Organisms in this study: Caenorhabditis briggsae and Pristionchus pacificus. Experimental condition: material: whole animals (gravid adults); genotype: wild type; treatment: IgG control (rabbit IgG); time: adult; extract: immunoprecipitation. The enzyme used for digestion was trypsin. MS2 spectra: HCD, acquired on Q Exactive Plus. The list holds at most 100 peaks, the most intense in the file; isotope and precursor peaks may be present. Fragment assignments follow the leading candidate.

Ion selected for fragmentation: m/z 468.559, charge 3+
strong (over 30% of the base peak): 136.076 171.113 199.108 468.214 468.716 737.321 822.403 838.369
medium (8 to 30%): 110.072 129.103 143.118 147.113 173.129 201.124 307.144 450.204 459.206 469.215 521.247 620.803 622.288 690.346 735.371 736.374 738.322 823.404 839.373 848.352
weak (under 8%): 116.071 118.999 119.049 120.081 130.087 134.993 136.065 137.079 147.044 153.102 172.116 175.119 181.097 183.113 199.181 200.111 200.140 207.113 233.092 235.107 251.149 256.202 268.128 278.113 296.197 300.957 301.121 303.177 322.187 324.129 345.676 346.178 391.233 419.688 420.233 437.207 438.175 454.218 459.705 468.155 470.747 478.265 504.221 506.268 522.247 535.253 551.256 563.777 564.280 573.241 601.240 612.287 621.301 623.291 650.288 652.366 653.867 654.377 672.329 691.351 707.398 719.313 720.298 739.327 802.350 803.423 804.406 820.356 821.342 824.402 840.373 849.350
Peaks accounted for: 147.113: y(1); 391.233: y(3); 478.265: y(4); 690.346: y(6); 345.676: y(6)²⁺; 803.423: y(7); 470.747: y(8)²⁺; 506.268: y(9)²⁺; 563.777: y(10)²⁺; 620.803: y(11)²⁺; 278.113: b(2); 601.240: b(5); 301.121: b(5)²⁺; 129.103: y(1)-H2O; 130.087: y(1)-NH3; 672.329: y(6)-H2O; 612.287: y(11)-NH3²⁺; 573.241: a(5); 322.187: int. AHI; 324.129: int. DAH; 438.175: int. NDAH; 110.072: imm(H); 120.081: imm(F); 136.076: imm(Y); 137.079: imm(Y)+i; 346.178: y(6)²⁺+i; 564.280: y(10)²⁺+i; 621.301: y(11)²⁺+i; 691.351: y(6)+i
Interpretation: YNDAHIPDSPFK, probability 99%
PTMs: none; Elemental formula: C64H90N16O20; Backbone bonds with an ion: 9 of 11; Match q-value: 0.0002; Species: Pristionchus pacificus; Residues the ladder does not order: P7-D8, P10-F11
Likely interfering peptide: ISISDIC[+57.0215]K, 2+, precursor 468.25. Ions: 201.124: b(2); 307.144: y(2); 535.253: y(4); 622.288: y(5); 735.371: y(6); 822.403: y(7)